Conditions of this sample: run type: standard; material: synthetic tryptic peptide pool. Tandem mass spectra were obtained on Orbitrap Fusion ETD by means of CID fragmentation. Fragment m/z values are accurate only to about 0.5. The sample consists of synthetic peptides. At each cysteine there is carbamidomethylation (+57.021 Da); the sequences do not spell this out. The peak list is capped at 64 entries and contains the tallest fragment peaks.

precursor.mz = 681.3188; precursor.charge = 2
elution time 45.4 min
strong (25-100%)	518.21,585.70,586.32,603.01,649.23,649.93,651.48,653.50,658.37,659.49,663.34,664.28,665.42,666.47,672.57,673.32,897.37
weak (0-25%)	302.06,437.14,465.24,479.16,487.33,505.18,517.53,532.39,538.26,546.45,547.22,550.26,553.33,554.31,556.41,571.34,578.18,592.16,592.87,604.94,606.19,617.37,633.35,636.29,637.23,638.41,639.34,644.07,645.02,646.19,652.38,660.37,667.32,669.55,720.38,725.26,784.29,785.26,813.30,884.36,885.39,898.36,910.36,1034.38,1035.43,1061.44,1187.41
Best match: [+42.0106]-DVAHLM[+15.9949]WFER
Conf.: fair, 70%
Could also be: something unlisted (speculative, 30%)
Precursor neutral mass: 1360.623 Da
Fragment annotation:
a4	437.14
b4	465.24
y8^2	553.33
b5	578.18
y9^2	603.01
y4	637.23
p-H2O^2	672.57
b6	725.26
y5	784.29
y5 13C	785.26
y6	897.37
y6 13C	898.36
y7	1034.38
y7 13C	1035.43
b9	1187.41